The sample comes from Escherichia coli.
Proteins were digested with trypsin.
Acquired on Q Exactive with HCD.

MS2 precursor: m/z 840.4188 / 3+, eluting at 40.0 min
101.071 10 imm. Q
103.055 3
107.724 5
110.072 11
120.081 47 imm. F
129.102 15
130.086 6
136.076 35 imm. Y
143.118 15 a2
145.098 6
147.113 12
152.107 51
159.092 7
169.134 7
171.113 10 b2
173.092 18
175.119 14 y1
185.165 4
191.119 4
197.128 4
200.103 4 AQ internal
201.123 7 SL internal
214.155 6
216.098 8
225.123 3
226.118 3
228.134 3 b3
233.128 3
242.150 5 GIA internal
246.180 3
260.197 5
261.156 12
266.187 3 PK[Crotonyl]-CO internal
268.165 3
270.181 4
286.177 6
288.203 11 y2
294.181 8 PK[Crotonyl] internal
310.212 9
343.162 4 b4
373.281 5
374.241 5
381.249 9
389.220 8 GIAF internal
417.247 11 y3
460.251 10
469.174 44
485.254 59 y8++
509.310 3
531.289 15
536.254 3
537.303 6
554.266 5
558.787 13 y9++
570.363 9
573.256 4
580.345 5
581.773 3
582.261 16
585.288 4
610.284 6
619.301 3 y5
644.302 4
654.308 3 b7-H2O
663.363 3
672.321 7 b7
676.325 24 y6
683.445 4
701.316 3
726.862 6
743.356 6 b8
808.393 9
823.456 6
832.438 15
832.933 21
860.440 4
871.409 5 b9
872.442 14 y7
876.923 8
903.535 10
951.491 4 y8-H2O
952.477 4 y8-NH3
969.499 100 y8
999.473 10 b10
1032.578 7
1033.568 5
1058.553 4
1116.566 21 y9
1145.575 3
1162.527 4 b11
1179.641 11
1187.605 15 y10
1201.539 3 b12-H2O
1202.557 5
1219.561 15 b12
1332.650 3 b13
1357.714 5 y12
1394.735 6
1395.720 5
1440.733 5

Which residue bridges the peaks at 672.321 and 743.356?
The step is 71.035; alanine (A) has residue mass 71.037 and matches it.

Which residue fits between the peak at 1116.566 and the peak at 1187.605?
Difference 71.039, in line with alanine (A) (residue mass 71.037).

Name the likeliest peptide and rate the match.
AVGDSLEAQQYGIAFPK[Crotonyl]GSDELR (secure)

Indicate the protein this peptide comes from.
Glutamine-binding periplasmic protein (glnH, P0AEQ5), residues 197 to 219.

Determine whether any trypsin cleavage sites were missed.
None.

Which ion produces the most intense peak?
m/z 969.499: y8, the last 8 residues (PKGSDELR), charge 1+.

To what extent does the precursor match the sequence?
The m/z calculates to 840.4186, so the error is +0.2 ppm.